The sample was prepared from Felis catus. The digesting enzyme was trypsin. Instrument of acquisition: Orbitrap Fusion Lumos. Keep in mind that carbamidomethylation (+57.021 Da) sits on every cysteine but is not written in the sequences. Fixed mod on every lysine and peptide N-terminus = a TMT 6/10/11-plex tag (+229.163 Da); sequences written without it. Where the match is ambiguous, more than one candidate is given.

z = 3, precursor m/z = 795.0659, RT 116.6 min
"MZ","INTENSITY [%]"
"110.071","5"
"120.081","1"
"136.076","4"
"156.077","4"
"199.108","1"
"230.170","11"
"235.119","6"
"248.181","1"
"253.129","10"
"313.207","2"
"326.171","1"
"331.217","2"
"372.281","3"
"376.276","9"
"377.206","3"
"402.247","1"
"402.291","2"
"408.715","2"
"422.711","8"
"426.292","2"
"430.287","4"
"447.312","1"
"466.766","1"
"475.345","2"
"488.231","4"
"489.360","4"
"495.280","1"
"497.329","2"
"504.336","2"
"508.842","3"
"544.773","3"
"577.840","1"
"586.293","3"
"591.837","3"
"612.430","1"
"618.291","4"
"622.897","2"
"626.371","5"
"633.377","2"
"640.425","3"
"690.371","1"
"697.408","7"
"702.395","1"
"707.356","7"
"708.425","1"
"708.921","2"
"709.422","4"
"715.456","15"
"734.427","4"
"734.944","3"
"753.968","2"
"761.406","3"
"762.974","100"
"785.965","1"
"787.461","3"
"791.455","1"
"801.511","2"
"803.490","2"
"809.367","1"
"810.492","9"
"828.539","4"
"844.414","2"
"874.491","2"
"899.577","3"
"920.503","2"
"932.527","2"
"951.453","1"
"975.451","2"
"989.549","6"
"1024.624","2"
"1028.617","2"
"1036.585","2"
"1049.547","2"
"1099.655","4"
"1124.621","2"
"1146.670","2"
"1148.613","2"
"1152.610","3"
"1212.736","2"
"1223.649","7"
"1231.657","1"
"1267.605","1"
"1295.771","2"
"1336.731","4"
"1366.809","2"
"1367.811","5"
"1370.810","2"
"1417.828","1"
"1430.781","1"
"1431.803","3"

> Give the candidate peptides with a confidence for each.
NFTDHMLM[Oxidation]VEWTEQK
Probability correct: 99%
Close rivals: none close

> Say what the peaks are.
Imm-H = 110.071, Imm-F = 120.081, intact tag = 230.170, y1 = 376.276, b5^2 = 422.711, b6^2 = 488.231, y2 = 504.336, b7^2 = 544.773, b8^2 = 618.291, y3 = 633.377, b4 = 707.356, y4 = 734.427, b5 = 844.414, y5 = 920.503, b6 = 975.451, y6 = 1049.547, y7 = 1148.613, y8-64 = 1231.657

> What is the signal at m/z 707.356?
The signal at m/z 707.356 is annotated b4: the first 4 residues (NFTD), charge 1+.

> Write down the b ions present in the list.
b4, b5, b6, b7 and b8.